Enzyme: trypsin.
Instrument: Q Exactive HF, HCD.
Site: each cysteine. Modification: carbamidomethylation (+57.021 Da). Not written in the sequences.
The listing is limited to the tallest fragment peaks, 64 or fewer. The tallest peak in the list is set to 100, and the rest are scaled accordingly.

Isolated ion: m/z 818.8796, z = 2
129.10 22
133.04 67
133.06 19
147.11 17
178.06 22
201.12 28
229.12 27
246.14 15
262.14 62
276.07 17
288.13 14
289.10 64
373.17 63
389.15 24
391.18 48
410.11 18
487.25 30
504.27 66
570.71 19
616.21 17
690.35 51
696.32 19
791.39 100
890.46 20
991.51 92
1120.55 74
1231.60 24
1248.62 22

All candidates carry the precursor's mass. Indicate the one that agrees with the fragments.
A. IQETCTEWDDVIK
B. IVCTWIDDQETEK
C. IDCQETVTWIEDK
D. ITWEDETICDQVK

IDCQETVTWIEDK, labeled C.

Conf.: 99%
Assignments: 147.11: y1, 262.14: y2, 391.18: y3, 504.27: y4, 690.35: y5, 791.39: y6, 890.46: y7, 991.51: y8, 1120.55: y9, 1248.62: y10, 229.12: b2, 389.15: b3, 129.10: y1-H2O, 373.17: y3-H2O, 487.25: y8-H2O++, 696.32: y11-NH3++, 201.12: a2, 276.07: DC internal, 289.10: CQ internal, 133.04: Imm-C(cam)